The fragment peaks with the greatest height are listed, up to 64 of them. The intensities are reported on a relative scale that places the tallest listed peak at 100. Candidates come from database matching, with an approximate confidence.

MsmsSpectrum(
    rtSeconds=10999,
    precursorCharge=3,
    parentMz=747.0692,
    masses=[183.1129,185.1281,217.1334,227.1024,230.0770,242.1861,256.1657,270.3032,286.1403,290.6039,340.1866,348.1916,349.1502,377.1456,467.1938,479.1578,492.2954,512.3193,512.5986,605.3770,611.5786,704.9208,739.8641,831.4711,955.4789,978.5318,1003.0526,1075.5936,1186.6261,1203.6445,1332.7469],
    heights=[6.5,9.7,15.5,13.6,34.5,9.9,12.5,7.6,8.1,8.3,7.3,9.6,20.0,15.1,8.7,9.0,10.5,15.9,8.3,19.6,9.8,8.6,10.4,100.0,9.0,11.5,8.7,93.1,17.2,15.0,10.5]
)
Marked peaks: int. LA = 185.1281, int. PE = 227.1024, b3 = 230.0770, int. LK = 242.1861, int. LAA = 256.1657, int. PEL = 340.1866, int. YLA = 348.1916, a4 = 349.1502, b4 = 377.1456, y4 = 492.2954, y5 = 605.3770, y7 = 831.4711, y8 = 978.5318, y9 = 1075.5936, y10-17 = 1186.6261, y10 = 1203.6445
Plausible peptides:
1. DGGFYLAALKQPFPELFLGR - 0.90
Molecular formula: C108H159N25O27 | Explained intensity: 73% | Backbone bonds with an ion: 8 of 19 | Neutral mass: 2238.186 Da | Order taken from the database: D1-G3, Y5-K10, P14-E15, F17-R20

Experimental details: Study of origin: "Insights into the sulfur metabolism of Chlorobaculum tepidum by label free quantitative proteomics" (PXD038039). The sample was taken from Chlorobaculum tepidum TLS. Conditions of this sample: material: whole cell lysate; time: 40 hours post incubation. Peptides were produced with trypsin as the protease. Fragment ions were generated by HCD.